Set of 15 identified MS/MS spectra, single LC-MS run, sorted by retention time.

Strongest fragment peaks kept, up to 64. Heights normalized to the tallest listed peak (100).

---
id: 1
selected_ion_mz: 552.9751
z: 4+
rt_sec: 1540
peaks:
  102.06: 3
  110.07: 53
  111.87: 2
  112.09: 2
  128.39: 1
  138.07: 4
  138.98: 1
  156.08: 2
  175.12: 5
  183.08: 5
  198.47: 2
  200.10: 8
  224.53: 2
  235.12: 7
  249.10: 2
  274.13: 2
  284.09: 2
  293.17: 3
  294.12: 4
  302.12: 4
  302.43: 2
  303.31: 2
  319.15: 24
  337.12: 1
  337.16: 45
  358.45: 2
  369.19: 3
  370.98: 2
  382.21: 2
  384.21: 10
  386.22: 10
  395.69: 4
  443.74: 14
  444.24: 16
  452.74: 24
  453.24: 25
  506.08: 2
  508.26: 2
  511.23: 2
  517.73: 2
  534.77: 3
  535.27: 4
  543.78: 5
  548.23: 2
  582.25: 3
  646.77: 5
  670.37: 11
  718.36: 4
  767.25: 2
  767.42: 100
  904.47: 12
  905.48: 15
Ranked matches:
1. EGDNDEEKEEEDSEENRR [fairly high, 90%]
Peak annotations: a1 (102.06) | imm(R-NH3) (112.09) | y1 (175.12) | y5³⁺ (235.12) | b3-H2O (284.09) | y6²⁺ (395.69) | y8²⁺ (517.73) | y9²⁺ (582.25) | y10²⁺ (646.77)
Looks chimeric with: AQHPGNIPNR, 2+, precursor 552.29. Ions: b2 (200.10) | b3 (337.16) | y3 (386.22) | b7 (718.36) | y7 (767.42) | y8 (904.47)

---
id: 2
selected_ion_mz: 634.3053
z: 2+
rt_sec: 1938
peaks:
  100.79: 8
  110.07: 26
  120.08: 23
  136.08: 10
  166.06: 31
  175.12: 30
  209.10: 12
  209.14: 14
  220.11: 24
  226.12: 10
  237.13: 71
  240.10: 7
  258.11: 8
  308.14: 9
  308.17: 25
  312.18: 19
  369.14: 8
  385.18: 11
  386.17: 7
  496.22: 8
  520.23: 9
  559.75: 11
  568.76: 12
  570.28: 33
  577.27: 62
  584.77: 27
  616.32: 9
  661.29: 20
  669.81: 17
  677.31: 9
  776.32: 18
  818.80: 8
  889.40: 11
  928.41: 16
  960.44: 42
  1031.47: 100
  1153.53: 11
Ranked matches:
1. VHAALDNEAGDR [high, 99%]
Peak annotations: imm(H) (110.07) | y1 (175.12) | HA internal (209.10) | a2 (209.14) | b2 (237.13) | EAG-H2O internal (240.10) | EAG internal (258.11) | b3 (308.17) | y11²⁺ (584.77) | y6 (661.29) | y7 (776.32) | y8 (889.40) | y9 (960.44) | y10 (1031.47)

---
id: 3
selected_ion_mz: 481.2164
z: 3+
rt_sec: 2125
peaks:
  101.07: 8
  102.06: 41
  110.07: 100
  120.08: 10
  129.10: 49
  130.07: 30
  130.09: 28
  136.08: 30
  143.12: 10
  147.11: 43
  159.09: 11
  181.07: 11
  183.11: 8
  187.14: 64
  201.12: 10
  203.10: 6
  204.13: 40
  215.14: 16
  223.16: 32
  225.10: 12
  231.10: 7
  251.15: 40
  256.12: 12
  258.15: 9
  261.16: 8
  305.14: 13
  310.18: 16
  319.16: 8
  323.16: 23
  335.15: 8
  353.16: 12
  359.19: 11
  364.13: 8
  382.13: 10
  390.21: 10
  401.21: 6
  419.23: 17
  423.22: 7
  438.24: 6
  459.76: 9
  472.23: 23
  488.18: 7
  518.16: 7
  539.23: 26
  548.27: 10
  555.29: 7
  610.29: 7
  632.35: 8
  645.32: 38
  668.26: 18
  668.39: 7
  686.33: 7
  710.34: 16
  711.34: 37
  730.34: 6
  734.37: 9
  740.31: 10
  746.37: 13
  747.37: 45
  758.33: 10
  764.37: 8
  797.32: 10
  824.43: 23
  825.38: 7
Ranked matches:
1. HSQWEEPEGTNK [high, 99%]
Peak annotations: imm(Q) (101.07) | imm(E) (102.06) | imm(H) (110.07) | y1-H2O (129.10) | y1-NH3 (130.09) | y1 (147.11) | imm(W) (159.09) | b2 (225.10) | y2 (261.16) | y6²⁺ (323.16) | b3-H2O (335.15) | b3 (353.16) | y4-H2O (401.21) | y4 (419.23) | y5 (548.27) | y6 (645.32) | b6 (797.32)

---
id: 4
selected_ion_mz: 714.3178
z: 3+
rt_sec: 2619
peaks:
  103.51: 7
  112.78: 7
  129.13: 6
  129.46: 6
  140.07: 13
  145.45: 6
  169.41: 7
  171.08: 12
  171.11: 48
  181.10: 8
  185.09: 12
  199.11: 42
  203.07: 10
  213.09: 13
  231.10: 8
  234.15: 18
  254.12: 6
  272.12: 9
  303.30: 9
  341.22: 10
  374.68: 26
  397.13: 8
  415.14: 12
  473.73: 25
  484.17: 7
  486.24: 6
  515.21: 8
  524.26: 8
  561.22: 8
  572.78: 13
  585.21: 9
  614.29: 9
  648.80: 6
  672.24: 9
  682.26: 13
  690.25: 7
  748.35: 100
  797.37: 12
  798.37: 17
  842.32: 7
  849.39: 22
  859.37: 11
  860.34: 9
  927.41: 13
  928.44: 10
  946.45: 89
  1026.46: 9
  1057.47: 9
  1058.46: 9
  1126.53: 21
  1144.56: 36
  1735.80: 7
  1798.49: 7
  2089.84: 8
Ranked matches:
1. ETSDSTSTSTPTPTPSTNDSK [fairly high, 90%]
Peak annotations: TP-CO internal (171.11) | TP-H2O internal (181.10) | PS internal (185.09) | TP internal (199.11) | SD internal (203.07) | b2-H2O (213.09) | b2 (231.10) | y2 (234.15) | y7²⁺ (374.68) | b4-H2O (415.14) | y9²⁺ (473.73) | PSTND internal (515.21) | y10²⁺ (524.26) | y11²⁺ (572.78) | y12-H2O²⁺ (614.29) | b7-H2O (690.25) | y7 (748.35) | y8 (849.39) | y9-H2O (928.44) | y9 (946.45) | y11-H2O (1126.53) | y11 (1144.56)

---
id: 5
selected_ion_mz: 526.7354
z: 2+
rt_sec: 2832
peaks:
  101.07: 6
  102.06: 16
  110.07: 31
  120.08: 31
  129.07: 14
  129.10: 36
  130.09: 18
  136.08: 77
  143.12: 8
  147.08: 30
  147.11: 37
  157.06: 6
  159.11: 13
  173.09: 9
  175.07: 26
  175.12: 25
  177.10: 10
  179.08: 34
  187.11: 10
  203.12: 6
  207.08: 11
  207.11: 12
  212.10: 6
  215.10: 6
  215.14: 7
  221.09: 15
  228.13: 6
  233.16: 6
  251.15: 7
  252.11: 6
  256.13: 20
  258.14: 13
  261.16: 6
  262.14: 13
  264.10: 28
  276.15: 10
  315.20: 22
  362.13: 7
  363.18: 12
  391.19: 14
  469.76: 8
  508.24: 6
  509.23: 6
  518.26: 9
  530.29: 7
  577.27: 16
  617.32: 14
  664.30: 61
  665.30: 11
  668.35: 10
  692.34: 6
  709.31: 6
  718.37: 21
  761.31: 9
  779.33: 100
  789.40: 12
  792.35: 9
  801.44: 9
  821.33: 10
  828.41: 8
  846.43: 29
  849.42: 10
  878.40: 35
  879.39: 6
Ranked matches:
1. SSVDSWSER [high, 99%]
Peak annotations: imm(E) (102.06) | a2 (147.08) | b2-H2O (157.06) | b2 (175.07) | y1 (175.12) | b3-H2O (256.13) | y3 (391.19) | y4 (577.27) | y5 (664.30) | y6 (779.33) | y7 (878.40)

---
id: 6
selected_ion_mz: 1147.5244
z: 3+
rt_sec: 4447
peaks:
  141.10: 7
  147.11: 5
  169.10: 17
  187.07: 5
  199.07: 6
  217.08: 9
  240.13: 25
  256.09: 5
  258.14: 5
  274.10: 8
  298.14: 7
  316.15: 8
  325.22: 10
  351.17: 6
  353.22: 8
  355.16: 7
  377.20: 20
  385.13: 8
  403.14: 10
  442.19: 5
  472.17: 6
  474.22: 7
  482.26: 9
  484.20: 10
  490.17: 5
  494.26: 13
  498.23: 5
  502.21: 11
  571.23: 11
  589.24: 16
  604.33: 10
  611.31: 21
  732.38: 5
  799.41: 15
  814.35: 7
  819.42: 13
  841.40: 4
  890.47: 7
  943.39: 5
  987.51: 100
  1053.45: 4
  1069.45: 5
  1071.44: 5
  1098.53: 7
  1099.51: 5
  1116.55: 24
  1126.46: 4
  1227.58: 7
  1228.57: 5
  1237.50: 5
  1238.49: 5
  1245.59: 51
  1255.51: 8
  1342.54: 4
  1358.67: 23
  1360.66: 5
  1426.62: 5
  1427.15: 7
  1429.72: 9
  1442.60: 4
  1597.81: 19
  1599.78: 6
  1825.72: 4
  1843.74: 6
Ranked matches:
1. GESEVSPQEQNQEQGSEPAAIEEPASQNITEK [high, 99%]
Peak annotations: PA-CO internal (141.10) | y1 (147.11) | PA internal (169.10) | b2 (187.07) | ES-H2O internal (199.07) | ES internal (217.08) | PAA internal (240.13) | b3-H2O (256.09) | y2-H2O (258.14) | b3 (274.10) | EPA internal (298.14) | SEV internal (316.15) | PAAI internal (353.22) | PQE internal (355.16) | y3 (377.20) | b4-H2O (385.13) | b4 (403.14) | SPQE internal (442.19) | a5 (474.22) | PAAIE internal (482.26) | b5-H2O (484.20) | y9²⁺ (494.26) | PASQN internal (498.23) | b5 (502.21) | b6-H2O (571.23) | b6 (589.24) | y5 (604.33) | y6 (732.38) | y15²⁺ (799.41) | b8 (814.35) | y7 (819.42) | b9 (943.39) | y9 (987.51) | b10-H2O (1053.45) | y10-H2O (1098.53) | y10-NH3 (1099.51) | y10 (1116.55) | y11-H2O (1227.58) | y11-NH3 (1228.57) | y11 (1245.59) | y12 (1358.67) | y13 (1429.72) | b13 (1442.60) | y15 (1597.81) | b17 (1843.74)

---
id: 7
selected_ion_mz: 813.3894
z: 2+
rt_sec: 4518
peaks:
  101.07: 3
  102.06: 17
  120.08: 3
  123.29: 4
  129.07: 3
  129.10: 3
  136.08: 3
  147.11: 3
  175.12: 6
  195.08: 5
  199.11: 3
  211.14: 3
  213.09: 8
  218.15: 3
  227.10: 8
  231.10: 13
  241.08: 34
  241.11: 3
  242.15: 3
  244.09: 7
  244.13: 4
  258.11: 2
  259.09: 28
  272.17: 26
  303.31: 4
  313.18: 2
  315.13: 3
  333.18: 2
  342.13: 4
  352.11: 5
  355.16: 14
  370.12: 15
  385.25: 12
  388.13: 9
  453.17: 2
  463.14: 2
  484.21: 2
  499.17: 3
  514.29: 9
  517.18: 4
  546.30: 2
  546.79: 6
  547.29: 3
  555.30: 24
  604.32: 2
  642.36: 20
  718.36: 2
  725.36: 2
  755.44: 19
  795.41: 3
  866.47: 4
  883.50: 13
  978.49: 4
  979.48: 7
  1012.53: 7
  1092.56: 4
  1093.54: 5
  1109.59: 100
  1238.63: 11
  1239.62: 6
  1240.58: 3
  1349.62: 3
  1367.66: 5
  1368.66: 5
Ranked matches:
1. EEEEPEQLQELPR [high, 99%]
Peak annotations: imm(Q) (101.07) | a1 (102.06) | y1 (175.12) | EP-CO internal (199.11) | LP internal (211.14) | EP internal (227.10) | a2 (231.10) | b2-H2O (241.08) | QL internal (242.15) | EQ internal (258.11) | b2 (259.09) | y2 (272.17) | PEQ internal (355.16) | b3-H2O (370.12) | y3 (385.25) | b3 (388.13) | EPEQ internal (484.21) | b4-H2O (499.17) | y4 (514.29) | b4 (517.18) | y9-H2O²⁺ (546.30) | y9-NH3²⁺ (546.79) | y9²⁺ (555.30) | y5 (642.36) | y6 (755.44) | y7-NH3 (866.47) | y7 (883.50) | y8 (1012.53) | y9-NH3 (1092.56) | y9 (1109.59) | y10 (1238.63) | y11 (1367.66) | y11 M+1 (1368.66)

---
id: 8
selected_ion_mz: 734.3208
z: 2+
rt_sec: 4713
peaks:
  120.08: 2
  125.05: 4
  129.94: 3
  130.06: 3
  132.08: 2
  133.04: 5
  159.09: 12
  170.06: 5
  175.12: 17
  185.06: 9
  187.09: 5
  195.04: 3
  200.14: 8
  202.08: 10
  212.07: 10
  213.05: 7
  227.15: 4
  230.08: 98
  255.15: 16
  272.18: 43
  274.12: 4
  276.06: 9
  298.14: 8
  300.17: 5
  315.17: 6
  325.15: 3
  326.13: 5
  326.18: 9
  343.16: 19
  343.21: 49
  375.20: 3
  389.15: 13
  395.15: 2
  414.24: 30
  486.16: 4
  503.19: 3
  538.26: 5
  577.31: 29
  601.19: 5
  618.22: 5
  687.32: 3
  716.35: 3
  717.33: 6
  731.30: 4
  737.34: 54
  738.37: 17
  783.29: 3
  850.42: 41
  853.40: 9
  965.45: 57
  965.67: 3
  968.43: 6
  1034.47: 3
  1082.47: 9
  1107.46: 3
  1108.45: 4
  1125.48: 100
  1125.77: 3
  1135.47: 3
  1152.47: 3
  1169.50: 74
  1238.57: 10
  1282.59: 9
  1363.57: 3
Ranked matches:
1. DNIC(cam)DLC(cam)YAPAR [high, 99%]
Peak annotations: imm(C(cam)) (133.04) | y1 (175.12) | a2 (202.08) | b2-H2O (212.07) | b2-NH3 (213.05) | b2 (230.08) | IC(cam) internal (274.12) | C(cam)D internal (276.06) | a3 (315.17) | b3-H2O (325.15) | b3-NH3 (326.13) | y3-NH3 (326.18) | b3 (343.16) | y3 (343.21) | IC(cam)D internal (389.15) | y4 (414.24) | b4-NH3 (486.16) | b4 (503.19) | y5 (577.31) | b5-NH3 (601.19) | b5 (618.22) | b6 (731.30) | y6 (737.34) | y7 (850.42) | y8 (965.45) | y9-NH3 (1108.45) | y9 (1125.48) | y10 (1238.57)

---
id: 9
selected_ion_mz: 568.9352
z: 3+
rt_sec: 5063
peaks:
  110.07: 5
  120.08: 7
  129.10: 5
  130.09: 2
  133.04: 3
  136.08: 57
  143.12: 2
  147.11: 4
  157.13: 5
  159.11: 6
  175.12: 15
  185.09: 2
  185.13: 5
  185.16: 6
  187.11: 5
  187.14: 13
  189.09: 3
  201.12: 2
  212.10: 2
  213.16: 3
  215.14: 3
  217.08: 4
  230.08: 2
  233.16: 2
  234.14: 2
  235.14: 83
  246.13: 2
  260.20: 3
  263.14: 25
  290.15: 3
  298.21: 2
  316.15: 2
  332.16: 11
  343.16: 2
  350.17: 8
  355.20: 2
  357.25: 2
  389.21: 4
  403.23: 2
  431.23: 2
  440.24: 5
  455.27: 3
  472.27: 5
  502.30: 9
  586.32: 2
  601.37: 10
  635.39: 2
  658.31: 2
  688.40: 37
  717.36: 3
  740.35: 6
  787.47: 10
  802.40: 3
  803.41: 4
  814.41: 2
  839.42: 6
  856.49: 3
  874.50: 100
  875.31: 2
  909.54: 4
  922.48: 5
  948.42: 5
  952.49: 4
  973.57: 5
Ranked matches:
1. SEVAAEAVC(cam)AMNPDLK [fairly high, 90%]
Peak annotations: y1-H2O (129.10) | y1-NH3 (130.09) | imm(C(cam)) (133.04) | y1 (147.11) | a2 (189.09) | b2 (217.08) | y2 (260.20) | b3 (316.15) | y4 (472.27) | y5 (586.32) | b7 (658.31) | y6 (717.36) | y8 (948.42)

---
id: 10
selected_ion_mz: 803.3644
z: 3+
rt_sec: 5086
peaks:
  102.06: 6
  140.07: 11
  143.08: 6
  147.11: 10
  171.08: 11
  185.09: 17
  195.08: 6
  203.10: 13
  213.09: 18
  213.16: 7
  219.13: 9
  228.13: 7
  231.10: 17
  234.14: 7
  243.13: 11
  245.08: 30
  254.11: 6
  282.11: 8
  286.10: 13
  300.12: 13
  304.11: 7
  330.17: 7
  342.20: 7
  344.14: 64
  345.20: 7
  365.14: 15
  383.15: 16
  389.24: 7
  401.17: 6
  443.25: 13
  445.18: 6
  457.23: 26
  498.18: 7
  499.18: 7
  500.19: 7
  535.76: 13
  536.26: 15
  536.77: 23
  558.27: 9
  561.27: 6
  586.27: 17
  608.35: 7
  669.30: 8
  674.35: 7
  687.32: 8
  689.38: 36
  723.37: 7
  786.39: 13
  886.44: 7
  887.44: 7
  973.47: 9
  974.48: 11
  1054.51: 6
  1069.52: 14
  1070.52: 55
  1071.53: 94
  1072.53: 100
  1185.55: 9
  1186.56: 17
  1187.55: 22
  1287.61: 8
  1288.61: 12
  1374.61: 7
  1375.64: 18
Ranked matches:
1. VQEGFIVNDDDENEDPGTSISK [fairly high, 90%]
Peak annotations: imm(E) (102.06) | y1 (147.11) | b2 (228.13) | y2 (234.14) | y7²⁺ (345.20) | b5 (561.27) | b6 (674.35) | y7 (689.38)

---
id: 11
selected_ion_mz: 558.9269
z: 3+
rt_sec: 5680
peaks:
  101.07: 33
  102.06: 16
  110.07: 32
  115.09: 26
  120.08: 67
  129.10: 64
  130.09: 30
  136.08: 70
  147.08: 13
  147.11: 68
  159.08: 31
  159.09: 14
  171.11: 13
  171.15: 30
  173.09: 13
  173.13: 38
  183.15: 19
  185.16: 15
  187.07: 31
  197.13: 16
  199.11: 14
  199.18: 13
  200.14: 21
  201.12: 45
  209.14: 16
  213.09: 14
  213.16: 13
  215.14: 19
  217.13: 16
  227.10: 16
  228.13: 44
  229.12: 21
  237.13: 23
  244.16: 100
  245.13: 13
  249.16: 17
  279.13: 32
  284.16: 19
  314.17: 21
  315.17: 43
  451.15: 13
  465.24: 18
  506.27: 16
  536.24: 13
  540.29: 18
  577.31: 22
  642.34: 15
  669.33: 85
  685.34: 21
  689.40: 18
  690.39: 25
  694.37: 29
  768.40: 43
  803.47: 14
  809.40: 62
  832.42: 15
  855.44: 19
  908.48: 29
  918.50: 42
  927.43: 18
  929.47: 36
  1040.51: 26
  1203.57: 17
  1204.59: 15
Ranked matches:
1. TAQDDSQPFFEYVK [fairly high, 90%]
Peak annotations: imm(Q) (101.07) | imm(E) (102.06) | imm(F) (120.08) | y1-H2O (129.10) | y1-NH3 (130.09) | imm(Y) (136.08) | y1 (147.11) | b2 (173.09) | y7²⁺ (465.24) | y5 (685.34) | y6 (832.42) | y7 (929.47) | y8-NH3 (1040.51)

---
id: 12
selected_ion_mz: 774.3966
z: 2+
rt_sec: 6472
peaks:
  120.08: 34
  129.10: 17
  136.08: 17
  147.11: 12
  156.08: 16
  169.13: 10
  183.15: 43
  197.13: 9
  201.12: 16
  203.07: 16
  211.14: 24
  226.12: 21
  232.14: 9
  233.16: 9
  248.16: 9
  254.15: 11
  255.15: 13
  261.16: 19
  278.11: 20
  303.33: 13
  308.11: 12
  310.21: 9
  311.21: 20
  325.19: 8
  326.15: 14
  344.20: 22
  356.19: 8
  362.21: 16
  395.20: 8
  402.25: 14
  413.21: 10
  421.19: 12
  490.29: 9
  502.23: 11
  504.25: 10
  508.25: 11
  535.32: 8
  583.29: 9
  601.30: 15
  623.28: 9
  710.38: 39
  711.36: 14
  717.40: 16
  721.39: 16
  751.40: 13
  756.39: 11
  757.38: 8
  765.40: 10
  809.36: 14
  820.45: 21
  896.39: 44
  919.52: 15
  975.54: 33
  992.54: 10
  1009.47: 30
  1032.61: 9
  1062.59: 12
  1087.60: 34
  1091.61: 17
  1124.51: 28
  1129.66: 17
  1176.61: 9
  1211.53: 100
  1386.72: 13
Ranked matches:
1. SDESPLVVADFGIAK [high, 99%]
Peak annotations: imm(F) (120.08) | y1-H2O (129.10) | y1 (147.11) | y2-NH3 (201.12) | b2 (203.07) | y5 (535.32) | y7 (721.39) | prec-H2O²⁺ (765.40) | y8 (820.45) | y9 (919.52) | y10 (1032.61) | y11 (1129.66)

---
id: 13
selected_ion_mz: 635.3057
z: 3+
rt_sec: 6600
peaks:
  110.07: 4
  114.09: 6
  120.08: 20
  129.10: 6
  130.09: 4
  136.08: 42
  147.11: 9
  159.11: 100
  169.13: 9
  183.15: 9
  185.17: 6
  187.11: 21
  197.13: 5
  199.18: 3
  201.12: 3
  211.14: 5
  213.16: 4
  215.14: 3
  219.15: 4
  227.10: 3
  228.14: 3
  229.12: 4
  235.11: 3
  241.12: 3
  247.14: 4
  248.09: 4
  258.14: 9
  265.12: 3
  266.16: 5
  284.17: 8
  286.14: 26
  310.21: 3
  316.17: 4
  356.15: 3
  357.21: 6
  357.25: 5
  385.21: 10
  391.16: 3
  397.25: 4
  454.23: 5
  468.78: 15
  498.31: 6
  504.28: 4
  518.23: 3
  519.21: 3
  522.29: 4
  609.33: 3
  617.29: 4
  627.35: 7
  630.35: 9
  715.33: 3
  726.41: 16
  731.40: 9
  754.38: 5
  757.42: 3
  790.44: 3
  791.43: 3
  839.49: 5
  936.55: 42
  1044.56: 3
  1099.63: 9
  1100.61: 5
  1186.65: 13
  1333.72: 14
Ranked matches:
1. EYFQDVYDLTGSEPIK [fairly high, 90%]
Peak annotations: imm(F) (120.08) | y1-H2O (129.10) | y1-NH3 (130.09) | imm(Y) (136.08) | y1 (147.11) | a2 (265.12) | y3 (357.25) | y6 (630.35) | y7 (731.40)

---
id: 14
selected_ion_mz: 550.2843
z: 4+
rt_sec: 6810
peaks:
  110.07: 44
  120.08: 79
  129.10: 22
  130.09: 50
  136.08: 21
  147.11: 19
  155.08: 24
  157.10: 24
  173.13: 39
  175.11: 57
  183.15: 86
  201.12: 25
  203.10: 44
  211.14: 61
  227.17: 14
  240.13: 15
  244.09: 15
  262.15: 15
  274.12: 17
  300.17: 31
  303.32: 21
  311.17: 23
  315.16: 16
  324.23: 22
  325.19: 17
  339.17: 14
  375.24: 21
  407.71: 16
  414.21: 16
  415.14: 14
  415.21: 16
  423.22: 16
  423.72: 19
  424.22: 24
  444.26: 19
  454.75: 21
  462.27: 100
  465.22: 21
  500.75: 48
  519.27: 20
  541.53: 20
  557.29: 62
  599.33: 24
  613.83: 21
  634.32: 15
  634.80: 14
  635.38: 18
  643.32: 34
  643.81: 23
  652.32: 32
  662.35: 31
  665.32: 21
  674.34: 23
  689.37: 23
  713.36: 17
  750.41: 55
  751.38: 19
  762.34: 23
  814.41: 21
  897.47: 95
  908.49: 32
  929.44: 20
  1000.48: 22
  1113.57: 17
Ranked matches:
1. DGGIGKVDFPVLADTNHSLSR [fairly high, 90%]
Peak annotations: imm(H) (110.07) | imm(F) (120.08) | y2 (262.15) | y5²⁺ (300.17) | y3 (375.24) | y7²⁺ (407.71) | y4-H2O (444.26) | y4 (462.27) | y8²⁺ (465.22) | y9²⁺ (500.75) | y10²⁺ (557.29) | y5 (599.33) | y7 (814.41) | y8 (929.44) | y9 (1000.48) | y10 (1113.57)

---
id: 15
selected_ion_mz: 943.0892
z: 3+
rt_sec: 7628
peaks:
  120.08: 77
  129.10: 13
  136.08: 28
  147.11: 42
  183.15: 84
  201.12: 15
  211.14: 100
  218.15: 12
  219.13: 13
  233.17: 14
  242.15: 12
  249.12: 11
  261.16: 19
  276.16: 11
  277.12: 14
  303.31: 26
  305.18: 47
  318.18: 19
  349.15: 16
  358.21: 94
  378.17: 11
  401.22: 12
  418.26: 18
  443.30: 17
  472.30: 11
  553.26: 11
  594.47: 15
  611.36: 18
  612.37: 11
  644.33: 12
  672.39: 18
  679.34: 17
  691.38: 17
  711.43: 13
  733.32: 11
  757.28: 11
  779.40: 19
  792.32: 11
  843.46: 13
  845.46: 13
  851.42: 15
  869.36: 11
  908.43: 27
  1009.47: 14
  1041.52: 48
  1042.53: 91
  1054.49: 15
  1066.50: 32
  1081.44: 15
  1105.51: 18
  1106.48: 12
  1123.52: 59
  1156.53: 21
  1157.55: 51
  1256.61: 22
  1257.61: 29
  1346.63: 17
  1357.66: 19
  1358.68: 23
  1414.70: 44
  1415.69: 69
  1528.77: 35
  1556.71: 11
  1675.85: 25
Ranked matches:
1. LQDDFSYETFETDLGGTGC(cam)C(cam)LLSAK [high, 99%]
Peak annotations: imm(F) (120.08) | y1-H2O (129.10) | imm(Y) (136.08) | y1 (147.11) | y2-NH3 (201.12) | y2 (218.15) | b2 (242.15) | y3 (305.18) | y4 (418.26) | y11-H2O²⁺ (553.26) | y6 (691.38) | y7 (851.42) | b7 (869.36) | y8 (908.43) | y9 (1009.47) | y10 (1066.50) | b9-H2O (1081.44) | y11-H2O (1105.51) | y11-NH3 (1106.48) | y11 (1123.52)

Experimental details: Digestion of the proteins employed trypsin. Frag. method: HCD.